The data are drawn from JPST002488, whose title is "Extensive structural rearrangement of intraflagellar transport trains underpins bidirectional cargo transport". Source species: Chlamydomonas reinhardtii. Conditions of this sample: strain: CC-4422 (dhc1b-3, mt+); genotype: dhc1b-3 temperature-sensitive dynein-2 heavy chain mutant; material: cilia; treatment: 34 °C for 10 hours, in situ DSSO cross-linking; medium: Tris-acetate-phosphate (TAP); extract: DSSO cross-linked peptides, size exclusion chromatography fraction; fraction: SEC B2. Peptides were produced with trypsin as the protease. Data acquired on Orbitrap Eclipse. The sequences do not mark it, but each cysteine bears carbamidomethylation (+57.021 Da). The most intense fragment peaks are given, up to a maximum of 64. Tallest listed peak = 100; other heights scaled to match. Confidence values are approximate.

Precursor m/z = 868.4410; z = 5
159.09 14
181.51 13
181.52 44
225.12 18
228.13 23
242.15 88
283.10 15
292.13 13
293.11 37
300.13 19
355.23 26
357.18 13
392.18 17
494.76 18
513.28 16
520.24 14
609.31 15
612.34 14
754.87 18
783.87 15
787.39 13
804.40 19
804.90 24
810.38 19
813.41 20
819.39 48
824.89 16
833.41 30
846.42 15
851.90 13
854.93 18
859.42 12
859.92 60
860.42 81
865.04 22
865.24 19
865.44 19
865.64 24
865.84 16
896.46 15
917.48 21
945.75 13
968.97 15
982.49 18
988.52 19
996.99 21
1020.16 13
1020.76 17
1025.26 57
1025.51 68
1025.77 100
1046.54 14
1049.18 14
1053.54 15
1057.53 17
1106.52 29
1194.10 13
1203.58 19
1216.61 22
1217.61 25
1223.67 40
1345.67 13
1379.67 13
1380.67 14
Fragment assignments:
1223.67  y11
612.34  y11²⁺
242.15  b2
355.23  b3
225.12  b2-NH3
1380.67  b25-H2O²⁺
865.04  precursor-NH3⁵⁺
159.09  Imm-W
865.24  precursor-NH3⁵⁺+i
865.44  precursor-NH3⁵⁺+2i
865.64  precursor-NH3⁵⁺+3i
Likeliest peptide: LQLLKPESLGDSDGAEWLSSVWHNDVHTPVVSTFLM[Oxidation]SVK
How sure: toss-up
Also possible: none in contention
Observed mass: 4337.169 Da